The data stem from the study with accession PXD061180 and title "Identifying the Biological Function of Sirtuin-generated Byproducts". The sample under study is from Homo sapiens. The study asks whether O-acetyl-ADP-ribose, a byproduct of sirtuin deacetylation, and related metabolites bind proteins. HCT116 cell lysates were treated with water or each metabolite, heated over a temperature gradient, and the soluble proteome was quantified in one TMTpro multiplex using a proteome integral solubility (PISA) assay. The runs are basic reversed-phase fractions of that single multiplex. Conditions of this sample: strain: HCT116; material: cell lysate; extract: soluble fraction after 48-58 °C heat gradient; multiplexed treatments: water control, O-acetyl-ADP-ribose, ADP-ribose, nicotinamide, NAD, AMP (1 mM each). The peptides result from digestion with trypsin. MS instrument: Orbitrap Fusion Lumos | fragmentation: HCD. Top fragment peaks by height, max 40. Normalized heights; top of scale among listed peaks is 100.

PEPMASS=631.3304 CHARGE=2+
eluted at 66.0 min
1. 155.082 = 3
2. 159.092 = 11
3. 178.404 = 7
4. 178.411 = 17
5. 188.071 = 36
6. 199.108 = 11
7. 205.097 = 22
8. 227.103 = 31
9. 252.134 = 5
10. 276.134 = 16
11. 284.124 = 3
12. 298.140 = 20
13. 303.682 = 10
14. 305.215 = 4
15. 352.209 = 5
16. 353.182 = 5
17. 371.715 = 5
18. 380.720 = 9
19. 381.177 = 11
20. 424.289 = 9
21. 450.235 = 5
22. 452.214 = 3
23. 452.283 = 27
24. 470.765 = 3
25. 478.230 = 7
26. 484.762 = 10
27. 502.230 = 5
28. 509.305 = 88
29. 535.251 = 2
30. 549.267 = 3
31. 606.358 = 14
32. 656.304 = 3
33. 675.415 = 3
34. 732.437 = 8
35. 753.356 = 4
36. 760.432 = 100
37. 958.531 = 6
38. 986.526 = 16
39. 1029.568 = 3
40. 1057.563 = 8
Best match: [TMTpro]-FGPPGPEAW (confidence 99%)
Formula: C55[13C]7H85N11[15N]2O15
Mass error: -0.1 ppm
Intensity explained: 79%
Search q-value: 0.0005
From protein: DNA polymerase delta catalytic subunit (POLD1, P28340)
Residues: 1099-1107
Observed mass: 1260.646 Da
Residues whose order the peaks leave open: P4-G5, P6-E7
Ion assignments:
1. 155.082 = 3 "internal GP"
2. 159.092 = 11 "immonium W"
3. 178.404 = 7 "unknown"
4. 178.411 = 17 "unknown"
5. 188.071 = 36 "unknown"
6. 199.108 = 11 "internal PE-CO"
7. 205.097 = 22 "y1"
8. 227.103 = 31 "internal PE"
9. 252.134 = 5 "internal GPP"
10. 276.134 = 16 "y2"
11. 284.124 = 3 "internal GPE"
12. 298.140 = 20 "internal PEA"
13. 303.682 = 10 "unknown"
14. 305.215 = 4 "whole tag"
15. 352.209 = 5 "unknown"
16. 353.182 = 5 "unknown"
17. 371.715 = 5 "unknown"
18. 380.720 = 9 "unknown"
19. 381.177 = 11 "internal PGPE"
20. 424.289 = 9 "a1"
21. 450.235 = 5 "unknown"
22. 452.214 = 3 "internal PGPEA"
23. 452.283 = 27 "b1"
24. 470.765 = 3 "unknown"
25. 478.230 = 7 "internal PPGPE"
26. 484.762 = 10 "unknown"
27. 502.230 = 5 "y4"
28. 509.305 = 88 "b2"
29. 535.251 = 2 "unknown"
30. 549.267 = 3 "internal PPGPEA"
31. 606.358 = 14 "b3"
32. 656.304 = 3 "y6"
33. 675.415 = 3 "unknown"
34. 732.437 = 8 "a5"
35. 753.356 = 4 "y7"
36. 760.432 = 100 "b5"
37. 958.531 = 6 "a7"
38. 986.526 = 16 "b7"
39. 1029.568 = 3 "a8"
40. 1057.563 = 8 "b8"